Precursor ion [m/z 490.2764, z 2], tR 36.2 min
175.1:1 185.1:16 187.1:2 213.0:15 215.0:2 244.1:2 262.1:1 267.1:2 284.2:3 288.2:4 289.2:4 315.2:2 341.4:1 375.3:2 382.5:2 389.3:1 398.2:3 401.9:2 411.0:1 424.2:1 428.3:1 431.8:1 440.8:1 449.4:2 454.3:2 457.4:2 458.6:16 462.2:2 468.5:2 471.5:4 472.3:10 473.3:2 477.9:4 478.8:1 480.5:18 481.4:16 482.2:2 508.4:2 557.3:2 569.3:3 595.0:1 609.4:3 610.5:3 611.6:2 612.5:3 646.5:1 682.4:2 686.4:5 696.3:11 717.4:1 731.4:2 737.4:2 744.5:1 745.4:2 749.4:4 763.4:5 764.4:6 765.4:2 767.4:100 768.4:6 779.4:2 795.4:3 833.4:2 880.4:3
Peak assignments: a2 (185.1); b2 (213.0); y2-H2O (244.1); b3 (284.2); b5 (472.3); b5 iso1 (473.3); y5 (609.4); y6 (696.3); y7-H2O (749.4); y7 (767.4); y7 iso1 (768.4); y8 (880.4)
Assignment: VIASTFVDK
Confidence: confident
Calculated mass: 978.5386 Da
Intensity explained: 52%
Backbone bonds with an ion: 5 of 8
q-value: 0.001
Neutral mass: 978.538 Da
Residues the ladder does not order: F6-K9

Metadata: Protease for the digest: trypsin. Instrument: LTQ Orbitrap Velos; fragmentation: CID. MS2 resolution: low (0.5 m/z tolerance).